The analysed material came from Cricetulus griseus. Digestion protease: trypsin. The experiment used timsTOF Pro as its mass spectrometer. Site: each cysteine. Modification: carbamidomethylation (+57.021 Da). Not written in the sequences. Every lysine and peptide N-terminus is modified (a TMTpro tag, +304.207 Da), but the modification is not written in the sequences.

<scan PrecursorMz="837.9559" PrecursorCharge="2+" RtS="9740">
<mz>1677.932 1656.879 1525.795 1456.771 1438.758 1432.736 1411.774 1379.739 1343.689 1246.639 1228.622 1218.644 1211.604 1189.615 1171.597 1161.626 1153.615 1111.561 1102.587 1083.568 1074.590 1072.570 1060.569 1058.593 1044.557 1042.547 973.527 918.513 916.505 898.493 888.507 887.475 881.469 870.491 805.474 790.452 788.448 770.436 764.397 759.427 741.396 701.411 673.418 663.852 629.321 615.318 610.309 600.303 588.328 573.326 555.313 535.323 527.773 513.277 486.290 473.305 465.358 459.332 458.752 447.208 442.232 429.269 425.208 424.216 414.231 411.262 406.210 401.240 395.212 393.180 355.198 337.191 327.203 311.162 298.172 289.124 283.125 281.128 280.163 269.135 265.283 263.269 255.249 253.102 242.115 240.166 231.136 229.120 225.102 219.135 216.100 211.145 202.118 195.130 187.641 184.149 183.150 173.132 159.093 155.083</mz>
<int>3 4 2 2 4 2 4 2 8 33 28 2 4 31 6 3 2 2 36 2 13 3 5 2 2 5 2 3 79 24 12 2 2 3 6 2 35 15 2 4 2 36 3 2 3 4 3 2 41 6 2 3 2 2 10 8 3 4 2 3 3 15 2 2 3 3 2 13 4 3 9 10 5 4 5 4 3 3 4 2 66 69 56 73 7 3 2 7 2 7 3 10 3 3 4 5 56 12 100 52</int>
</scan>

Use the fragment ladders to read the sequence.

Charge 2+ and m/z 837.9559 put the neutral mass of the precursor at 1673.897 Da.

y ladder (C-terminus first), start = water + proton (19.018):
y2 219.135: +200.117 = possibly L/I + S, or T + V
y4 429.269: +210.134 = possibly L/I + P
y5 486.290: +57.021 = G
y6 573.326: +87.036 = S
y8 887.475: +314.149 = possibly Q + W
From: last y ion; to: whole peptide (MH+); difference: 787.43 = an unassigned stretch

For the b series, read from the N-terminus and start from a proton (1.007):
b2 473.305: +472.298 = possibly A + P, after taking off the terminal +304.21
b3 588.328: +115.023 = D
b4 701.411: +113.083 = L/I
b5 788.448: +87.037 = S
b6 916.505: +128.057 = Q
b7 1102.587: +186.082 = W
b8 1189.615: +87.028 = S
b9 1246.639: +57.024 = G
b10 1343.689: +97.050 = P
b11 1456.771: +113.082 = L/I
Spacing between the final b ion and MH+ minus water: 200.12 = possibly L/I + S, or T + V

So far the sequence reads {472.298}DLSQWSGPL{200.117}, with masses in place of the unread parts. Leu and Ile weigh the same, so both are written L.

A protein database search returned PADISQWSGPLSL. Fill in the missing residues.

Gap 472.298 -> (+304.21)-PA (472.297)
Gap 200.117 -> SL (200.116)
Calculated mass 1673.895 Da; observed 1673.897 Da.

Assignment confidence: 0.99
Ions assigned:
* 219.135 = y2
* 429.269 = y4
* 486.290 = y5
* 573.326 = y6
* 887.475 = y8
* 473.305 = b2
* 588.328 = b3
* 701.411 = b4
* 788.448 = b5
* 916.505 = b6
* 1102.587 = b7
* 1189.615 = b8
* 1246.639 = b9
* 1343.689 = b10
* 1456.771 = b11
* 411.262 = y4-H2O
* 555.313 = y6-H2O
* 741.396 = y7-H2O
* 770.436 = b5-H2O
* 898.493 = b6-H2O
* 1171.597 = b8-H2O
* 1228.622 = b9-H2O
* 1438.758 = b11-H2O
* 1525.795 = b12-H2O
* 673.418 = a4
* 888.507 = a6
* 1074.590 = a7
* 1161.626 = a8
* 1218.644 = a9
* 155.083 = GP internal
* 183.150 = PL-CO internal
* 211.145 = PL internal
* 229.120 = DI internal
* 242.115 = SGP internal
* 355.198 = SGPL internal
* 159.093 = immonium W